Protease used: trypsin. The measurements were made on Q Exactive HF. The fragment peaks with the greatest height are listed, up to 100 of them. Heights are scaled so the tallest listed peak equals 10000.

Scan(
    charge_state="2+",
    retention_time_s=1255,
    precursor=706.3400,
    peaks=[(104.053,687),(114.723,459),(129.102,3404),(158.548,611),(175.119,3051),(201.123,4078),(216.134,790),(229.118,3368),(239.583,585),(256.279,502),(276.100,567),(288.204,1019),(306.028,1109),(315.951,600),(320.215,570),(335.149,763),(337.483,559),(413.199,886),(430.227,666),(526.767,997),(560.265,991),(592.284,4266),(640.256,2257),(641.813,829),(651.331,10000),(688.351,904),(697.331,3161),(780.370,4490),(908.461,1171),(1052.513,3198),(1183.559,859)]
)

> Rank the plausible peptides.
EVMGSKEPNAGHR (99%)

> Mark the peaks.
- imm(M), 104.053
- y1, 175.119
- a2, 201.123
- int SK, 216.134
- b2, 229.118
- int MGS, 276.100
- y10++, 526.767
- y11++, 592.284
- y12++, 641.813
- y6, 651.331
- parent-H2O++, 697.331
- y7, 780.370
- y8, 908.461
- y10, 1052.513
- y11, 1183.559

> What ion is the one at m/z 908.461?
The ion y8 gives the peak at m/z 908.461; it corresponds to the last 8 residues (KEPNAGHR), charge 1+.

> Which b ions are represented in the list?
b2.

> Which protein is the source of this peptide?
NAD-dependent protein deacylase sirtuin-5, mitochondrial (SIRT5, Q9NXA8), residues 107 to 119.

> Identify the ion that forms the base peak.
m/z 651.331 = y6; the last 6 residues (PNAGHR), charge 1+.